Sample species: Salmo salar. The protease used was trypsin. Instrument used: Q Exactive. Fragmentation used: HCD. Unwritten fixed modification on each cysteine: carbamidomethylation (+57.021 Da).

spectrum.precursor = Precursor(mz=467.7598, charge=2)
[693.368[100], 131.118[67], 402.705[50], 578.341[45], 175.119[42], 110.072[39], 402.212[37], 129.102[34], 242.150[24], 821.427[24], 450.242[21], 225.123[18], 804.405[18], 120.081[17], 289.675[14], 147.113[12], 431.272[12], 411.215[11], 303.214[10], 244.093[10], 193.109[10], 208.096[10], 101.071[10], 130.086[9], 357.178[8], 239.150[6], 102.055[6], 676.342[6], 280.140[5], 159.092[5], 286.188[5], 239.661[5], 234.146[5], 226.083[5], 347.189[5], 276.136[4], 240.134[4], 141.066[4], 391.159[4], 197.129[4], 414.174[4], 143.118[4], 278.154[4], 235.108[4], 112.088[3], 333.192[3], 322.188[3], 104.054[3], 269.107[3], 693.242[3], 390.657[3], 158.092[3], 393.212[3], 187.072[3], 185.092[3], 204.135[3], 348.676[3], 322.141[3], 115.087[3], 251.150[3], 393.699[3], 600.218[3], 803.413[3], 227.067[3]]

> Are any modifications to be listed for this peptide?
Nope.

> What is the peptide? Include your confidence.
LQDFQKR
Assignment confidence: very strong

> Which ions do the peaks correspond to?
* 101.07 = immonium Q
* 112.09 = immonium R-NH3
* 120.08 = immonium F
* 158.09 = y1-NH3
* 175.12 = y1
* 225.12 = b2-NH3
* 242.15 = b2
* 244.09 = internal QD
* 276.14 = internal FQ
* 286.19 = y2-NH3
* 289.68 = y4²⁺
* 303.21 = y2
* 347.19 = y5²⁺
* 357.18 = b3
* 391.16 = internal QDF
* 402.21 = y6-H2O²⁺
* 402.71 = y6-NH3²⁺
* 411.22 = y6²⁺
* 431.27 = y3
* 578.34 = y4
* 676.34 = y5-NH3
* 693.37 = y5
* 803.41 = y6-H2O
* 804.41 = y6-NH3
* 821.43 = y6

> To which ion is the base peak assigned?
Ion y5 is the peak at m/z 693.368: the last 5 residues (DFQKR), charge 1+.

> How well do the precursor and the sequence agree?
The calculated m/z equals 467.7589; accordingly, the error equals +2.0 ppm.

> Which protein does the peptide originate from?
Apolipoprotein A-I (LOC106577499, A0A1S3N6U9), residues 193 to 199 (shared; other genes: 2).